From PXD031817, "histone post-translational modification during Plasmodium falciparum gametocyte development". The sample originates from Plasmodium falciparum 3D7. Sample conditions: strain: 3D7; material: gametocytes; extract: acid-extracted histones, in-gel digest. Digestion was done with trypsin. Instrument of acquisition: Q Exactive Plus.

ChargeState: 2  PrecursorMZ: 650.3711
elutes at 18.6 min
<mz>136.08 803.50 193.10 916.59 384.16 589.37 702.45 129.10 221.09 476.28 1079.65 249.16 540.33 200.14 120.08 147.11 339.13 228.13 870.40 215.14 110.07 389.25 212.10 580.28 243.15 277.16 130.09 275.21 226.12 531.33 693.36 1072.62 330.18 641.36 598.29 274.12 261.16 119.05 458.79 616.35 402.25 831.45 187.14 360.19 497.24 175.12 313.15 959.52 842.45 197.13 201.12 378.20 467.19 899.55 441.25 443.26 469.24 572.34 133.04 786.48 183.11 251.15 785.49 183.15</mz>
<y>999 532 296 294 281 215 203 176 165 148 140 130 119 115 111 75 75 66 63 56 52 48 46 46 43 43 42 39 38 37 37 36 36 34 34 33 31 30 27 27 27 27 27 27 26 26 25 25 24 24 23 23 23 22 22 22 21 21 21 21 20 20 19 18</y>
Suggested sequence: GYYLTILSNKK
Probability: 99%
Mods: none; Formula: C61H98N14O17; Error: +3.2 ppm; Share of listed intensity explained: 82%; Bonds covered: 9 of 10; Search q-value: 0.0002; Protein match: Secreted ookinete protein, putative (PF3D7_0513700, A0A5K1K8W5); Taxon: Plasmodium falciparum; Precursor neutral mass: 1298.728 Da
Assigned peaks:
m/z 129.10: y1-H2O
m/z 130.09: y1-NH3
m/z 136.08: imm(Y)
m/z 147.11: y1
m/z 183.11: internal LS-H2O
m/z 187.14: internal LT-CO
m/z 193.10: a2
m/z 197.13: internal LT-H2O
m/z 201.12: internal LS
m/z 215.14: internal LT
m/z 221.09: b2
m/z 249.16: internal YL-CO
m/z 275.21: y2
m/z 277.16: internal YL
m/z 330.18: internal SNK
m/z 360.19: internal YLT-H2O
m/z 378.20: internal YLT
m/z 384.16: b3
m/z 389.25: y3
m/z 402.25: y7++
m/z 443.26: internal LSNK
m/z 458.79: y8++
m/z 469.24: a4
m/z 476.28: y4
m/z 497.24: b4
m/z 531.33: y9-H2O++
m/z 540.33: y9++
m/z 572.34: y5-NH3
m/z 580.28: b5-H2O
m/z 589.37: y5
m/z 598.29: b5
m/z 641.36: prec-H2O++
m/z 693.36: b6-H2O
m/z 702.45: y6
m/z 785.49: y7-H2O
m/z 786.48: y7-NH3
m/z 803.50: y7
m/z 899.55: y8-NH3
m/z 916.59: y8
m/z 1079.65: y9